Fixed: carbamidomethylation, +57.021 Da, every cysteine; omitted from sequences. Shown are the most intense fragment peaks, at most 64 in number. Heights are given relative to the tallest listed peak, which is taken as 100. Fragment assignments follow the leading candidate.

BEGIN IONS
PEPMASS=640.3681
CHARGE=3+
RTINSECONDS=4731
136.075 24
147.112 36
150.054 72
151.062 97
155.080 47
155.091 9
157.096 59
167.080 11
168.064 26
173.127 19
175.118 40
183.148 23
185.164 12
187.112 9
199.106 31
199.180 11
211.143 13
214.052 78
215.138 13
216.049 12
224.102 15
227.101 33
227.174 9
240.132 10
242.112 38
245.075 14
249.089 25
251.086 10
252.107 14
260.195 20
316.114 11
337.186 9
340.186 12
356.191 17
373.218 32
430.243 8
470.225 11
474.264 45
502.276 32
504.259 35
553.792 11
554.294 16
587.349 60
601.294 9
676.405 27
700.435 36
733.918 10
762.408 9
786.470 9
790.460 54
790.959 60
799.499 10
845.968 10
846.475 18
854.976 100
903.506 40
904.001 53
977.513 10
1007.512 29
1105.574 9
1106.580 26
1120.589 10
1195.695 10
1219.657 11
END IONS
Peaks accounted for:
175.118: y1
373.218: y3
187.112: y3 2+
474.264: y4
587.349: y5
700.435: y6
799.499: y7
1195.695: y11
676.405: y12 2+
733.918: y13 2+
790.460: y14 2+
854.976: y15 2+
903.506: y16 2+
211.143: b2
340.186: b3
1120.589: b10
1219.657: b11
356.191: y3-NH3
845.968: y15-H2O 2+
846.475: y15-NH3 2+
183.148: a2
790.959: y14 2+ iso1
904.001: y16 2+ iso1
Proposed sequence: LPELDRPLGEVLLTPTR (firm, 99%)
Modifications: none
Calculated monoisotopic mass: 1918.0888 Da
Mass error: -3.3 ppm
Explained intensity: 42%
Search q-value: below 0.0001
Protein: Phosphoribosylformylglycinamidine cyclo-ligase (purM, A0A0K2G9D1)
Location: 209-225
Protein's organism: Nitrospira moscoviensis
Observed mass: 1918.082 Da
Residues whose order the peaks leave open: P7-E10, P15-T16

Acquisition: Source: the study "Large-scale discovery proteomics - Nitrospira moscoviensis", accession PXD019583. The specimen is from Nitrospira moscoviensis. The sample: run type: fraction series; strain: M-1; genome: NZ_CP011801.1; material: cells; medium: NOB mineral salts medium with nitrite; setting: membrane bioreactor, steady state; extract: soluble protein fraction, high pH reversed-phase fractionated; fraction: high pH fraction 6. The digest was prepared with trypsin. Data acquired on Q Exactive.